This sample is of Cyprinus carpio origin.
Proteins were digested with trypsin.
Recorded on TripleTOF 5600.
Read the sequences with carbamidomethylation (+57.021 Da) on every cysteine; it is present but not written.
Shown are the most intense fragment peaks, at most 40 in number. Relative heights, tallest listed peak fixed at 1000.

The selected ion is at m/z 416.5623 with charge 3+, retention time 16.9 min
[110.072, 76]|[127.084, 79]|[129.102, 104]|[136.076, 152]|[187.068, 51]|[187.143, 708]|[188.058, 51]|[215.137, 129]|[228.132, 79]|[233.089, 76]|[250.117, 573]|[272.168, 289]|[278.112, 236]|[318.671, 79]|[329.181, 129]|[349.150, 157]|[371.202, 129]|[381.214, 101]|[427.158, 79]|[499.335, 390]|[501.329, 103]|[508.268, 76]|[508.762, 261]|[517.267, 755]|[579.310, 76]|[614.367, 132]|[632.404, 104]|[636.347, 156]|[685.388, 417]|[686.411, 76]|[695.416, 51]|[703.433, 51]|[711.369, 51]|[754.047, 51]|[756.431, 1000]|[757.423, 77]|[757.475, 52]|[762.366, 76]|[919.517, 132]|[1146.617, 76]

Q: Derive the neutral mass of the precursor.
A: 1246.665 Da [(m/z − 1.00728) × 3].

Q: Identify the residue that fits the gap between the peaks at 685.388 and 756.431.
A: The interval measures 71.043 and matches alanine (A), residue mass 71.037.

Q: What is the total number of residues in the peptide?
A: 11 residues long.

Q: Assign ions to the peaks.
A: 136.076 is immonium Y, 187.068 is AD internal, 187.143 is a2, 215.137 is b2, 228.132 is IN internal, 250.117 is NY-CO internal, 272.168 is y2, 278.112 is NY internal, 329.181 is b3, 349.150 is NYA internal, 499.335 is y4, 508.268 is y9-H2O++, 508.762 is y9-NH3++, 517.267 is y9++, 614.367 is y5, 685.388 is y6, 756.431 is y7, 919.517 is y8, 1146.617 is y10

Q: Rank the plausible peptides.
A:
- TINYAADKVPR 99%

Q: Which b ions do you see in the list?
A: b2 and b3.

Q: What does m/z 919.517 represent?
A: The annotation at m/z 919.517 is y8, which stands for the last 8 residues (YAADKVPR), charge 1+.

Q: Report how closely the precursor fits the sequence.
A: The calculated m/z equals 416.5629; accordingly, the error equals -1.5 ppm.